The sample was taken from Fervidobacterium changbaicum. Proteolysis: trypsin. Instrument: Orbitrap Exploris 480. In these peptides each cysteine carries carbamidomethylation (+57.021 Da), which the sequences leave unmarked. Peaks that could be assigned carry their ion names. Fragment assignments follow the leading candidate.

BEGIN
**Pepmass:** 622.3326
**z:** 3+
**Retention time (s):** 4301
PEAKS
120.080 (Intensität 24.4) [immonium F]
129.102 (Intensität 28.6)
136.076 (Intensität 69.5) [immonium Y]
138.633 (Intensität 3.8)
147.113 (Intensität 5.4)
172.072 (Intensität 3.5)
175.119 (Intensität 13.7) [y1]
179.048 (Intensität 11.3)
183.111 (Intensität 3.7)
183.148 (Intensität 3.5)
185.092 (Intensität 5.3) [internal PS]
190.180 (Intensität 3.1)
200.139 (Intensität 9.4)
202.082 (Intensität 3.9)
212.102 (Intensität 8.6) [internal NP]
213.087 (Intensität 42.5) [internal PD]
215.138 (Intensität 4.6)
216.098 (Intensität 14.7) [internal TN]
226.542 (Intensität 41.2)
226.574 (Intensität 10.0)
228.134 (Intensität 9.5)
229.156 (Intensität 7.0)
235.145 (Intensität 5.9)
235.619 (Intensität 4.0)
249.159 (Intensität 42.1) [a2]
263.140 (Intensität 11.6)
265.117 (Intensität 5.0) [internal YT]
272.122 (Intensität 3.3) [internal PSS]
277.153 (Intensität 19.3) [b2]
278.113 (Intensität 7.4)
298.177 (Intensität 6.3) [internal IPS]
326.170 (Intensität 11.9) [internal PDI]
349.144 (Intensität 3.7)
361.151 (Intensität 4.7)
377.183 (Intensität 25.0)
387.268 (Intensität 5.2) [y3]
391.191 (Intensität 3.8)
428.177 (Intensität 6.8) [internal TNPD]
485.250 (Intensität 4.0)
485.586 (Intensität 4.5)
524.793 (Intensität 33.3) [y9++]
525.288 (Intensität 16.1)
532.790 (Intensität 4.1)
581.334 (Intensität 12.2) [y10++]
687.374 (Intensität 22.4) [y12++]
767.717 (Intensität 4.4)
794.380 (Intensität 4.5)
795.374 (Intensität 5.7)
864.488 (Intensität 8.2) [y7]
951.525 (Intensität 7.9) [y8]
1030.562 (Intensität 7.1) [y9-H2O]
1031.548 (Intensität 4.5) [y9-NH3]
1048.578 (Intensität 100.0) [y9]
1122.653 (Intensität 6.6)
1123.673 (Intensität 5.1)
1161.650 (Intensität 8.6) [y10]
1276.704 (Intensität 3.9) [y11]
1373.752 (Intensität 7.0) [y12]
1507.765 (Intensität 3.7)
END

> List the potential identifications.
IYTNPDIPSSFKDVIR
How sure: almost certain